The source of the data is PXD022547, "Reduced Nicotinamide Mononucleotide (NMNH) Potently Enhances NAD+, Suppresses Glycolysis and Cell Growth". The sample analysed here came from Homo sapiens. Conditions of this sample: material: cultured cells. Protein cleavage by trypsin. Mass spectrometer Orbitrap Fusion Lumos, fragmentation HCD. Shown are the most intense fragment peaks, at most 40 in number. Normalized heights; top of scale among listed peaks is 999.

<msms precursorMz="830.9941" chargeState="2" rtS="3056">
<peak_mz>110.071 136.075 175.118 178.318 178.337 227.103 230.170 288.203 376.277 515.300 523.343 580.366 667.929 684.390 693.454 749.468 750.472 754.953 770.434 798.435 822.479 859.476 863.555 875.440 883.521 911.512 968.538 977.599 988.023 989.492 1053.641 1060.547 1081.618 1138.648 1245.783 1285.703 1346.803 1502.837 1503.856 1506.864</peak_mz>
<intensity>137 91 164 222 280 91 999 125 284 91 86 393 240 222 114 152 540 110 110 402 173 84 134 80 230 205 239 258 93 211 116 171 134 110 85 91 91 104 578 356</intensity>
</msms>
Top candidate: YYK[TMT6plex]NIGLGFK[TMT6plex], 99%
Modified residues: a TMT 6/10/11-plex tag on K3 and a TMT 6/10/11-plex tag on K10 | Matched intensity: 61% | Bond coverage: 9 of 9 | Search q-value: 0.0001 | Source protein: Small ribosomal subunit protein uS17 (RPS11, P62280) | Location: 36-45 | Observed mass: 1659.974 Da | Stretches of unproven order: none
Fragment assignments:
136.08	Y immonium
230.17	intact tag
376.28	y1
523.34	y2
580.37	y3
667.93	y8++
684.39	b3
693.45	y4
749.47	y9++
750.47	y5
798.44	b4
822.48	precursor-NH3++
863.56	y6
883.52	a5
911.51	b5
968.54	b6
977.60	y7
1081.62	b7
1138.65	b8
1285.70	b9